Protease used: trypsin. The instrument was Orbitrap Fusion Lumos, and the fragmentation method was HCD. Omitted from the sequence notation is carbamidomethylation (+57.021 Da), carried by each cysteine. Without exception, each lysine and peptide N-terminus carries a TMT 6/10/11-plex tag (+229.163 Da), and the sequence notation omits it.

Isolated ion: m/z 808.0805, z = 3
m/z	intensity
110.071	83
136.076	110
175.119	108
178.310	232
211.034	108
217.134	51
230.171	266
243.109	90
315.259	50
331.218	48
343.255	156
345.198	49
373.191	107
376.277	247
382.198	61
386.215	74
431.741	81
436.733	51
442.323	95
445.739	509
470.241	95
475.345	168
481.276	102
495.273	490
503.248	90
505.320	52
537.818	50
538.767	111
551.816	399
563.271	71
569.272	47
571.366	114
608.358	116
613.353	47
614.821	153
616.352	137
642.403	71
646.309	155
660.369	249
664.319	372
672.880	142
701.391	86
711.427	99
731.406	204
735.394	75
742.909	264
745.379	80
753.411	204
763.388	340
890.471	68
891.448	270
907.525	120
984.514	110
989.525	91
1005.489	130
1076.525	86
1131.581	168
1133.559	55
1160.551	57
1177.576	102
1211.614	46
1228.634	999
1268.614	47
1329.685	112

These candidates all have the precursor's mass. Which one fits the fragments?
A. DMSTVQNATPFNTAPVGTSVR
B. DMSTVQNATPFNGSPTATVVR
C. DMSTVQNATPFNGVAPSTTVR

C - DMSTVQNATPFNGVAPSTTVR.

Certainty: 99%
Marked peaks: 1228.634 -> y12-NH3, 664.319 -> b4, 763.388 -> b5, 891.448 -> b6, 230.171 -> tag ion, 660.369 -> y6, 731.406 -> y7, 1131.581 -> y11-NH3, 646.309 -> b4-H2O, 614.821 -> y12-NH3++, 1005.489 -> b7, 1329.685 -> y13-NH3, 984.514 -> y10-NH3, 175.119 -> y1, 1177.576 -> b9, 1076.525 -> b8, 745.379 -> b5-H2O, 735.394 -> a5, 563.271 -> b3, 1160.551 -> b9-NH3, 345.198 -> b1, 1211.614 -> precursor++